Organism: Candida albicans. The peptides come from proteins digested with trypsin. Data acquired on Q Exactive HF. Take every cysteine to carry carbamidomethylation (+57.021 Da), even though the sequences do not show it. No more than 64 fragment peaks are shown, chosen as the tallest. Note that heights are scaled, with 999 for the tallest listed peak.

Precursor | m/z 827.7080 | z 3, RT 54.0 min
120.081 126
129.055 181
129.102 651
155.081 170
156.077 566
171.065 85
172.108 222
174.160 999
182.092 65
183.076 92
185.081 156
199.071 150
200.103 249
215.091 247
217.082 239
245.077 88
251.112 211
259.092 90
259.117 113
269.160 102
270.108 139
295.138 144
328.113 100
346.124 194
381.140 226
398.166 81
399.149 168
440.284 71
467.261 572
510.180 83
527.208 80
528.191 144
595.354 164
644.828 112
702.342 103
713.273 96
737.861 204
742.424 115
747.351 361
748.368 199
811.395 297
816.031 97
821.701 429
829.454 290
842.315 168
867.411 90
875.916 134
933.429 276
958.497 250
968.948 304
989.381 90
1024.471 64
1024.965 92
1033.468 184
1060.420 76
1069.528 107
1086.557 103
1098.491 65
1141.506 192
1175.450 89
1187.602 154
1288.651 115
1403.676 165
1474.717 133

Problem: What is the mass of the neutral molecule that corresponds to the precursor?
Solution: Mass (neutral) 2480.102 Da, computed as (m/z − 1.00728) × 3.

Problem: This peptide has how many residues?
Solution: Length: 22 residues.

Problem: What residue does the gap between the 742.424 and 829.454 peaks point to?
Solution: The separation is 87.030, consistent with serine (S) at residue mass 87.032.

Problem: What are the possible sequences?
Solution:
1. QASEEADEFADTTQESFKPTLH [99%]

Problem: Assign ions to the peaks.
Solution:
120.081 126 imm F
129.055 181 none
129.102 651 none
155.081 170 none
156.077 566 y1
171.065 85 none
172.108 222 a2
174.160 999 none
182.092 65 b2-18
183.076 92 b2-17
185.081 156 none
199.071 150 internal SE-18
200.103 249 b2
215.091 247 none
217.082 239 internal SE
245.077 88 internal DE
251.112 211 none
259.092 90 internal EE
259.117 113 none
269.160 102 y2
270.108 139 b3-17
295.138 144 none
328.113 100 internal SEE-18
346.124 194 internal SEE
381.140 226 none
398.166 81 b4-18
399.149 168 b4-17
440.284 71 internal KPTL
467.261 572 y4
510.180 83 none
527.208 80 b5-18
528.191 144 b5-17
595.354 164 y5
644.828 112 y11^2+
702.342 103 y12^2+
713.273 96 b7-18
737.861 204 y13^2+
742.424 115 y6
747.351 361 none
748.368 199 none
811.395 297 y14^2+
816.031 97 none
821.701 429 precursor-18^3+
829.454 290 y7
842.315 168 b8-18
867.411 90 none
875.916 134 y15^2+
933.429 276 y16^2+
958.497 250 y8
968.948 304 y17^2+
989.381 90 b9-18
1024.471 64 y18-18^2+
1024.965 92 y18-18^2+ isotope
1033.468 184 y18^2+
1060.420 76 b10-18
1069.528 107 y9-17
1086.557 103 y9
1098.491 65 none
1141.506 192 y20^2+
1175.450 89 b11-18
1187.602 154 y10
1288.651 115 y11
1403.676 165 y12
1474.717 133 y13

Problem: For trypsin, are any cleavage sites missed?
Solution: Zero missed sites.

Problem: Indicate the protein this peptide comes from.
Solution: Reticulon-like protein (CAALFM_C404800WA, A0A1D8PM53), residues 345 to 366.